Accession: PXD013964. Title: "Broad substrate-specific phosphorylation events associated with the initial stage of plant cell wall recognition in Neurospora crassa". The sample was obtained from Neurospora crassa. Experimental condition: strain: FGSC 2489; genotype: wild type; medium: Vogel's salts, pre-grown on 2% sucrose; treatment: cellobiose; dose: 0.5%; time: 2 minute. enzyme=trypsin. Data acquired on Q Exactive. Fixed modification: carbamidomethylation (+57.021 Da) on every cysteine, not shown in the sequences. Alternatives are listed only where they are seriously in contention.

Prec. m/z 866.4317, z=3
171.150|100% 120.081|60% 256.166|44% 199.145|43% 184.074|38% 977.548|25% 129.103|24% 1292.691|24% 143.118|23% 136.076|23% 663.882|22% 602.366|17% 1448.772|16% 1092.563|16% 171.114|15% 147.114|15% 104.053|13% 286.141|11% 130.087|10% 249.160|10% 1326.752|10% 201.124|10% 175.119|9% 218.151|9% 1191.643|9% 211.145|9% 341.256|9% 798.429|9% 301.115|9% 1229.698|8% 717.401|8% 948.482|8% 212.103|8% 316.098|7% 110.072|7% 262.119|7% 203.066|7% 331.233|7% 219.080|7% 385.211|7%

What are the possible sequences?
VVGLDSMANDFGVTVDFLDRDLAK (prob. 99%)

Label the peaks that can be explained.
ion	m/z
M immonium	104.05
F immonium	120.08
y1-18	129.10
y1-17	130.09
internal-GL-28	143.12
y1	147.11
internal-GL	171.11
a2	171.15
b2	199.15
y2-17	201.12
internal-DS	203.07
y2	218.15
internal-SM	219.08
b3	256.17
internal-GLD	286.14
internal-AND	301.12
y3	331.23
internal-VGLD	385.21
y5	602.37
y6	717.40
y14(2+)	798.43
y17(2+)	948.48
y8	977.55
y9	1092.56
y10	1191.64
y11	1292.69
y13	1448.77

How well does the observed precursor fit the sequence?
Taking 866.4354 as the calculated m/z, the error equals -4.2 ppm.

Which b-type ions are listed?
b2 and b3.